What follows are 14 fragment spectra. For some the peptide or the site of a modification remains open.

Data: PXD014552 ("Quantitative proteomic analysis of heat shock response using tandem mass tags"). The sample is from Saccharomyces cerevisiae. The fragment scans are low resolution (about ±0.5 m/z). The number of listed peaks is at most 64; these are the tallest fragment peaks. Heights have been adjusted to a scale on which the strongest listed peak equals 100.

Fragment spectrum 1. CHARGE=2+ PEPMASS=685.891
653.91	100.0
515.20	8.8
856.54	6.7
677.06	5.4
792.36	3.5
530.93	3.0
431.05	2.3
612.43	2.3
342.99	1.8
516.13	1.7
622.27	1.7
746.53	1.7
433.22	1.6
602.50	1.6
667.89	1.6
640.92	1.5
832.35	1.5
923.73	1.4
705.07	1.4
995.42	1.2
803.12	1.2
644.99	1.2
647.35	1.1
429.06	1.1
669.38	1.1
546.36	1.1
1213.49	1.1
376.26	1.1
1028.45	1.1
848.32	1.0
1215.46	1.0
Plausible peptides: no peptide assigned
Precursor neutral mass: 1369.767 Da

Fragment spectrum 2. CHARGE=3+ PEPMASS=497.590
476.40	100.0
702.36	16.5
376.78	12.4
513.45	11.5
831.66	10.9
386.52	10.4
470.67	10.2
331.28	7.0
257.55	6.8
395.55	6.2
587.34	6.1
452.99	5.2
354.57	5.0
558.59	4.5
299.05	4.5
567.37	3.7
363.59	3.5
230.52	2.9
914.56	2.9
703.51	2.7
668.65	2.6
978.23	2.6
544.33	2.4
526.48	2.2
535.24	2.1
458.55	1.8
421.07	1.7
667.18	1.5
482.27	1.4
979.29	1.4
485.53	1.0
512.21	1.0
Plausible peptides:
1) (tmt)-EVEDEM(ox)HK(tmt): near certain
Chemical formula: C57[13C]8H105N13[15N]2O22S
Monoisotopic mass: 1489.7488 Da
Matched intensity: 30%
Precursor neutral mass: 1489.748 Da
Annotation: 331.28 [a1] | 386.52 [y4-H2O^2] | 395.55 [y4^2] | 452.99 [y5^2] | 513.45 [y2] | 587.34 [b3] | 702.36 [b4] | 703.51 [b4 iso1] | 831.66 [b5]

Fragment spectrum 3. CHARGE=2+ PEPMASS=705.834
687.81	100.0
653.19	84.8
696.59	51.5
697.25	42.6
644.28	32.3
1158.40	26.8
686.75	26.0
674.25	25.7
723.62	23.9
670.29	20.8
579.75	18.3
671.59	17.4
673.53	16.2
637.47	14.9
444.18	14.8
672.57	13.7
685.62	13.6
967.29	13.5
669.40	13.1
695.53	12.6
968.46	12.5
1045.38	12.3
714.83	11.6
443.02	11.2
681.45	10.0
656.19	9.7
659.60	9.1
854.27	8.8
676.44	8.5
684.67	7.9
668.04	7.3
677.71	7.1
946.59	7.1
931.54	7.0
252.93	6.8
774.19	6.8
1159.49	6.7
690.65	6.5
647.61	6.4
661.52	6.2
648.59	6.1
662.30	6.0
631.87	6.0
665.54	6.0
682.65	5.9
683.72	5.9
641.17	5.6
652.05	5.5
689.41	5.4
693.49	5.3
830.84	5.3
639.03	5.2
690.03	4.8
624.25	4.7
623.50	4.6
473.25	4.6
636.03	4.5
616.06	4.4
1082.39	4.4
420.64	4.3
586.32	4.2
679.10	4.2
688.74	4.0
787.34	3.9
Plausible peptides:
1) (tmt)-DVLDDGSNIM(ox)S: near certain
Chemical formula: C54[13C]4H96N13[15N]O24S
Monoisotopic mass: 1409.6547 Da
Matched intensity: 21%
Precursor neutral mass: 1409.653 Da
Annotation: 252.93 [y2] | 444.18 [b2] | 624.25 [y6] | 644.28 [a4] | 696.59 [precursor-H2O^2] | 787.34 [b5] | 854.27 [y8] | 967.29 [y9] | 1045.38 [b8] | 1158.40 [b9] | 1159.49 [b9 iso1]

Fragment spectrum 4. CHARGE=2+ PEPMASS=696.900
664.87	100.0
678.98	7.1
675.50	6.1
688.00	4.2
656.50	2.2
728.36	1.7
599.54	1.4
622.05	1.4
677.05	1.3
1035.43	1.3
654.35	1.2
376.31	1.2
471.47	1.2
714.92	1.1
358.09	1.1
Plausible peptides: unknown
Precursor neutral mass: 1391.785 Da

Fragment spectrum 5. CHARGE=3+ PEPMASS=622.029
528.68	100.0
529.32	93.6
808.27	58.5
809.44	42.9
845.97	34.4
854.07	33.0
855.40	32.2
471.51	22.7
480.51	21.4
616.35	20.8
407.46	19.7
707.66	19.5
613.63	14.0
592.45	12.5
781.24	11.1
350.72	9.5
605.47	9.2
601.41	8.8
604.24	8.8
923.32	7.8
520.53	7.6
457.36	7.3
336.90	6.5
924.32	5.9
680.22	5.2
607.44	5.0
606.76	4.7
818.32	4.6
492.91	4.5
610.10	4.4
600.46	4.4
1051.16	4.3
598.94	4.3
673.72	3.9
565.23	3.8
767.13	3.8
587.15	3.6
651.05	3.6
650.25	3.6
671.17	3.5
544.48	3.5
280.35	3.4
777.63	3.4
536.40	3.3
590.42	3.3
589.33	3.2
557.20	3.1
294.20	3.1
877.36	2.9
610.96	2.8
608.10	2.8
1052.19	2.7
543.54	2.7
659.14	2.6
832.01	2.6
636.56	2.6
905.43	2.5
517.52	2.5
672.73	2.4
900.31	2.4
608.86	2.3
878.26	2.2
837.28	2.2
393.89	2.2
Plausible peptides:
1) (tmt)-IK(tmt)LEDK(gg)NFER: near certain
Chemical formula: C77[13C]8H140N20[15N]2O24
Monoisotopic mass: 1863.0620 Da
Matched intensity: 29%
Precursor neutral mass: 1863.065 Da
Annotation: 350.72 [b2^2] | 407.46 [b3^2] | 529.32 [b5^2] | 565.23 [y4] | 616.35 [precursor-H2O^3] | 707.66 [b7^2] | 781.24 [b8^2] | 845.97 [b9^2]

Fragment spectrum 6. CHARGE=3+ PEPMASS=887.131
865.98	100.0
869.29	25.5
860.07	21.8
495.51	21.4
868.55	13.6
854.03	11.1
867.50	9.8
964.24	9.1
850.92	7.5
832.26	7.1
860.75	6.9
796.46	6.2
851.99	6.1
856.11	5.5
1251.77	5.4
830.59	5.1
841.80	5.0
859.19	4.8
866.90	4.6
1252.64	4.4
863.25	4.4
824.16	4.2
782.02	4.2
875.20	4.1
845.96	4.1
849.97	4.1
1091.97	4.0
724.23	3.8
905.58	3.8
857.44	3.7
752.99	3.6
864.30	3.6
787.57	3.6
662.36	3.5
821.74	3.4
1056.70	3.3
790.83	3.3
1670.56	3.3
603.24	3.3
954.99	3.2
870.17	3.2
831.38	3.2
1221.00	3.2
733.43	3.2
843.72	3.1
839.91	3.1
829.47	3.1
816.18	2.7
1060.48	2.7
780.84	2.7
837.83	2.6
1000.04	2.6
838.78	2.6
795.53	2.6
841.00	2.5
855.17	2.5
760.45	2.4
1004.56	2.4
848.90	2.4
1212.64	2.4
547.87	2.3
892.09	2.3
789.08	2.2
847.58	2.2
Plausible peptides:
1) (tmt)-SVK(tmt)TDSEQNGSSTM(ox)ANATK(tmt): near certain
Chemical formula: C100[13C]12H190N27[15N]3O41S
Monoisotopic mass: 2658.3739 Da
Matched intensity: 13%
Precursor neutral mass: 2658.371 Da
Annotation: 495.51 [b5^2] | 662.36 [y4] | 733.43 [y5] | 752.99 [b10^2] | 796.46 [b11^2] | 839.91 [b12^2] | 964.24 [b14^2] | 1056.70 [b16^2] | 1212.64 [y10]

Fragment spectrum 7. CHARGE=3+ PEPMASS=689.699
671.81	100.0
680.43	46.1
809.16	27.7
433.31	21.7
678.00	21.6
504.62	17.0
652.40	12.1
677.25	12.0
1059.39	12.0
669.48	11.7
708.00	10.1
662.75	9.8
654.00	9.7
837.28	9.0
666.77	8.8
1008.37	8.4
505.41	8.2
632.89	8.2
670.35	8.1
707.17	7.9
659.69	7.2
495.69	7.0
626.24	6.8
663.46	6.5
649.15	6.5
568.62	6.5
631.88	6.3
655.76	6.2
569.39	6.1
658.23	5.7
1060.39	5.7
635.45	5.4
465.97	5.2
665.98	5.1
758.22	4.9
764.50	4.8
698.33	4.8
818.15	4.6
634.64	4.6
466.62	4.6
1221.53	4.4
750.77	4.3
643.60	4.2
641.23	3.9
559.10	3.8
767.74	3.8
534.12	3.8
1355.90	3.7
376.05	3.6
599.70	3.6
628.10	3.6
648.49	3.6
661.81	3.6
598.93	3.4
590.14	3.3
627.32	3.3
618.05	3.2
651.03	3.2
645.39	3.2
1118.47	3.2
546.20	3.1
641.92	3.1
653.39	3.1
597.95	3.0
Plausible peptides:
1) (tmt)-AC(cam)IDEIQPFETTGK(tmt): near certain
Chemical formula: C85[13C]8H149N19[15N]2O29S
Monoisotopic mass: 2066.0760 Da
Matched intensity: 22%
Precursor neutral mass: 2066.075 Da
Annotation: 376.05 [y1] | 433.31 [y2] | 504.62 [y7^2] | 534.12 [y3] | 546.20 [a3] | 568.62 [y8^2] | 635.45 [y4] | 652.40 [b9^2] | 708.00 [b10-H2O^2] | 764.50 [y5] | 837.28 [b13-H2O^2] | 1008.37 [y7] | 1059.39 [b7] | 1060.39 [b7 iso1]

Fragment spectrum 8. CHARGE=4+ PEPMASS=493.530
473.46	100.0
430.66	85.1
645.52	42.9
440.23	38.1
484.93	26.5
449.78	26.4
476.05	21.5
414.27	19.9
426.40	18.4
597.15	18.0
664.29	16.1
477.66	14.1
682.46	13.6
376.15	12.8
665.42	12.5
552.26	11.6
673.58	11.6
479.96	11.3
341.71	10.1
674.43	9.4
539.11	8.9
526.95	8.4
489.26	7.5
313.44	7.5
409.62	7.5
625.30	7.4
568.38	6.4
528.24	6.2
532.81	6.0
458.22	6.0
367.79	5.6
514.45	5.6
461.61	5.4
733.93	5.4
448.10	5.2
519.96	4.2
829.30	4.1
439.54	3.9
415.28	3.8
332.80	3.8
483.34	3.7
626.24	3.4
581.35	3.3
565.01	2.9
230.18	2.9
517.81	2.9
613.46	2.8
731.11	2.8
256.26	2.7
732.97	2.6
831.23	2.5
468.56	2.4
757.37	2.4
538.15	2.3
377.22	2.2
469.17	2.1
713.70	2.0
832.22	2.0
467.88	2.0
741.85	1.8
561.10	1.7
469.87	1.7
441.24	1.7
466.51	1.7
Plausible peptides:
1) (tmt)-LAPNGPGM(ox)HPQHLK(tmt): near certain
Chemical formula: C82[13C]8H145N23[15N]2O22S
Monoisotopic mass: 1970.0926 Da
Matched intensity: 44%
Precursor neutral mass: 1970.091 Da
Annotation: 341.71 [b5^2] | 376.15 [y1] | 377.22 [y1 iso1] | 414.27 [b2] | 415.28 [b2 iso1] | 426.40 [y5^2] | 430.66 [y9^3] | 449.78 [y10^3] | 552.26 [b9-NH3^2 or b9-H2O^2] | 568.38 [y7^2] | 597.15 [y8^2] | 625.30 [b4] | 645.52 [y9^2] | 664.29 [b5-H2O or b11-H2O^2] | 673.58 [b11^2] | 682.46 [b5]

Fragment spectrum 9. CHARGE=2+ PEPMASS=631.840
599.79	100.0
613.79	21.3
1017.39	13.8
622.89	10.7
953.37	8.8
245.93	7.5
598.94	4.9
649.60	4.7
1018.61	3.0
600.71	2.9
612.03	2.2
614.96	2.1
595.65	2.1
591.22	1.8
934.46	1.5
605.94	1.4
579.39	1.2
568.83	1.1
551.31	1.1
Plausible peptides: no reliable match
Precursor neutral mass: 1261.665 Da

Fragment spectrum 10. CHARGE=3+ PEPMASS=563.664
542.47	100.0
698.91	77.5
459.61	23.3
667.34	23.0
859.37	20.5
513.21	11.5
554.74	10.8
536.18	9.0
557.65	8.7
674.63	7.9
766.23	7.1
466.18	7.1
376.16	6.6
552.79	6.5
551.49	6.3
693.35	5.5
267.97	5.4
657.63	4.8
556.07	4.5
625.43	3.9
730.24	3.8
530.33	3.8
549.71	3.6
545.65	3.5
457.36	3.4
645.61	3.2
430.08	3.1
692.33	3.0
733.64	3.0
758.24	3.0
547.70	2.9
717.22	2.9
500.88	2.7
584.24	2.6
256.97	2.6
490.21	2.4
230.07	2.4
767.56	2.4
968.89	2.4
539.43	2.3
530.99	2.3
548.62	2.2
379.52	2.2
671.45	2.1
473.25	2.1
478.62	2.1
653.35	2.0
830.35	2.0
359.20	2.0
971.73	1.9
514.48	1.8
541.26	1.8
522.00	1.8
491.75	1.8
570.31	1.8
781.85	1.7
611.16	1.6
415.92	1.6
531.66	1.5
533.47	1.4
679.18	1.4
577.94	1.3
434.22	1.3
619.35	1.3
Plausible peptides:
1) (tmt)-QVLM(ox)ITSSAHK(tmt): near certain
Chemical formula: C68[13C]8H131N17[15N]2O21S
Monoisotopic mass: 1687.9697 Da
Matched intensity: 36%
Precursor neutral mass: 1687.970 Da
Annotation: 376.16 [y1] | 513.21 [y2] | 542.47 [a3] | 557.65 [precursor-H2O^3] | 584.24 [y3] | 653.35 [y4-H2O] | 671.45 [y4] | 717.22 [b4] | 758.24 [y5] | 830.35 [b5] | 859.37 [y6]

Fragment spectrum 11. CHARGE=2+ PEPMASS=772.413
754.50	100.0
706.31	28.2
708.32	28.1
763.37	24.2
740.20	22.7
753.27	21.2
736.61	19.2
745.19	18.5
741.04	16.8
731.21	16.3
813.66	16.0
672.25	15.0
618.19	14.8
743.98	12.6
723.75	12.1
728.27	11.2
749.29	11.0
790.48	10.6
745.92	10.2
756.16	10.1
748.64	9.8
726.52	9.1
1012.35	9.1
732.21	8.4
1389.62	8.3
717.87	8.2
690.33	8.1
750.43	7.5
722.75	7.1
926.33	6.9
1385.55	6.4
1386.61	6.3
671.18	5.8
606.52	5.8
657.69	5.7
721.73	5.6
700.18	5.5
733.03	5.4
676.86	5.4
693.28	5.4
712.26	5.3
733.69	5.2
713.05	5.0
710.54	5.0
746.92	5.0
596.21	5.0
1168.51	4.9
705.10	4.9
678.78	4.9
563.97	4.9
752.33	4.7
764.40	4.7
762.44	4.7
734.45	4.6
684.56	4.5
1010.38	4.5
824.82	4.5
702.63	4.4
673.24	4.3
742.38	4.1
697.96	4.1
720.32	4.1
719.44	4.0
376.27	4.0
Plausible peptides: no confident match
Precursor neutral mass: 1542.811 Da

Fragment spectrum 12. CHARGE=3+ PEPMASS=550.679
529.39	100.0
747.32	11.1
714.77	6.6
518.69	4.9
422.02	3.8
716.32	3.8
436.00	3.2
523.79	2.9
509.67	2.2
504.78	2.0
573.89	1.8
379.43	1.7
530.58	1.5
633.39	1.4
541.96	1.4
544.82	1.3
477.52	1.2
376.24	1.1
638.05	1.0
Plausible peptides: unknown
Precursor neutral mass: 1649.015 Da

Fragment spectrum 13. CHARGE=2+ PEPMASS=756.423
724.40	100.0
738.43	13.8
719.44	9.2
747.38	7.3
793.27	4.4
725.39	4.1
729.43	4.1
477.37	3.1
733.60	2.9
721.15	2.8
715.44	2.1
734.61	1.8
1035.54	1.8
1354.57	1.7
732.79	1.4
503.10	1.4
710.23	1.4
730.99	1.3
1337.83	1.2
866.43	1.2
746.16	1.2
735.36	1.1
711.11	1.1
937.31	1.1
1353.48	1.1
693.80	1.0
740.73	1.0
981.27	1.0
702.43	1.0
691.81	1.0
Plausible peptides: unidentified
Precursor neutral mass: 1510.831 Da

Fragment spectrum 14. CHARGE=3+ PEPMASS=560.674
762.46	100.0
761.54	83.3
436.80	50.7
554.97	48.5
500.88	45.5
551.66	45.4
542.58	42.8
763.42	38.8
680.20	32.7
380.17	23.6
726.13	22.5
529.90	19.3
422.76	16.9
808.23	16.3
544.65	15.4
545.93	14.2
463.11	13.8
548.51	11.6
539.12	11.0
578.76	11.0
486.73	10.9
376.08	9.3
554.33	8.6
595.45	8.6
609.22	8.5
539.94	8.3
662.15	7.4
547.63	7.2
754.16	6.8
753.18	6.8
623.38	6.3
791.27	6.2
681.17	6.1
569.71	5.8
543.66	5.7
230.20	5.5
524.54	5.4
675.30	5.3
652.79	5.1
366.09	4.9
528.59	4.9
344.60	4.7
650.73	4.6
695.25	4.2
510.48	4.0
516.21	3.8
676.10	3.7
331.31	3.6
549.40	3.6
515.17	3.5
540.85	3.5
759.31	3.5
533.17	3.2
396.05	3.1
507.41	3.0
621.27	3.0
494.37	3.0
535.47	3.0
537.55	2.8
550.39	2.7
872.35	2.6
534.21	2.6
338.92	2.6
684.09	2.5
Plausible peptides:
1) (tmt)-TK(tmt)AIQGC(cam)SK(tmt): near certain
Chemical formula: C64[13C]12H133N16[15N]3O20S
Monoisotopic mass: 1679.0009 Da
Matched intensity: 25%
Precursor neutral mass: 1679.000 Da
Annotation: 376.08 [y1] | 380.17 [b3^2] | 436.80 [b4^2] | 463.11 [y2] | 500.88 [b5^2] | 609.22 [b7^2] | 652.79 [b8^2] | 675.30 [y8^2] | 680.20 [y4] | 681.17 [y4 iso1] | 759.31 [b3] | 808.23 [y5] | 872.35 [b4]